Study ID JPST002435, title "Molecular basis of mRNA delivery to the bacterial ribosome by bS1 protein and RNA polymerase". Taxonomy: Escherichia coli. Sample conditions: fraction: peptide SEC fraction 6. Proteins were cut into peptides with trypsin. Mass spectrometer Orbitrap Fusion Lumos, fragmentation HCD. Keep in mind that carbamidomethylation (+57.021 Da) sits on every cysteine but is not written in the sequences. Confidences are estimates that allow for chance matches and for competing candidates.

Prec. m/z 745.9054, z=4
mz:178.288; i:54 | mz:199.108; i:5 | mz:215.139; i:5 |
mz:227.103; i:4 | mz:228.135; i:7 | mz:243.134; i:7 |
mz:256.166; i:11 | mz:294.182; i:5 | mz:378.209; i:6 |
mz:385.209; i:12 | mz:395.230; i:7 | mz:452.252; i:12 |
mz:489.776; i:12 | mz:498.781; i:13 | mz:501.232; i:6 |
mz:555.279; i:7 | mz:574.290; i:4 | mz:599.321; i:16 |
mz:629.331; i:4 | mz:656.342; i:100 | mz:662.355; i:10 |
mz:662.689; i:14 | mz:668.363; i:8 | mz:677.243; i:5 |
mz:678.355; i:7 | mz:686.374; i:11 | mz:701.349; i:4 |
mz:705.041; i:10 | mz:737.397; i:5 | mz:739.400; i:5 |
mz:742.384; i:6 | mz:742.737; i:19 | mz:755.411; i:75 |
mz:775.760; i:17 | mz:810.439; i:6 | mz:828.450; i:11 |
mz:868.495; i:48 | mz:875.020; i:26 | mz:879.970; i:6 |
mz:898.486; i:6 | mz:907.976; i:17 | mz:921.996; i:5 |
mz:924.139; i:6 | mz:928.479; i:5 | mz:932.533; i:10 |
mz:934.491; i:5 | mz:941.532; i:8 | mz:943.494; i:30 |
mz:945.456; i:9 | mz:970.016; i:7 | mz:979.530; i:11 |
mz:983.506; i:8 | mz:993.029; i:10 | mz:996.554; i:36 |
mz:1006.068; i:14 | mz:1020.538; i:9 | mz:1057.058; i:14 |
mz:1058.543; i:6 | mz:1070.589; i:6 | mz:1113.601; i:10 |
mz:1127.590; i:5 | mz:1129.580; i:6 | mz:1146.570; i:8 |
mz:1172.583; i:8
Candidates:
  AALESTLAAITE[+14.0157]SLKEGDAVQLVGFGTFK, probability 75%
  AALESTLAAITESLKE[+14.0157]GDAVQLVGFGTFK, probability 5%
Protein: DNA-binding protein HU-alpha (hupA, P0ACF2)
Protein positions: 23-51
Taxon: Escherichia coli
Fragment assignments for the first candidate:
ion	m/z
internal-TL	215.139
internal-VQ	228.135
internal-LE	243.134
b3	256.166
y2	294.182
y7++	378.209
b4	385.209
y3	395.230
y4	452.252
y9-H2O++	489.776
y9++	498.781
b6-H2O	555.279
y5	599.321
y6	656.342
b7-H2O	668.363
b7	686.374
y7-H2O	737.397
b8-H2O	739.400
y7	755.411
b9-H2O	810.439
b9	828.450
y8	868.495
y17++	898.486
b18++	907.976
b19-H2O++	934.491
b10	941.532
b19++	943.494
y18++	970.016
y9-NH3	979.530
b20++	993.029
y9	996.554
y19++	1020.538
b21++	1057.058
b22++	1113.601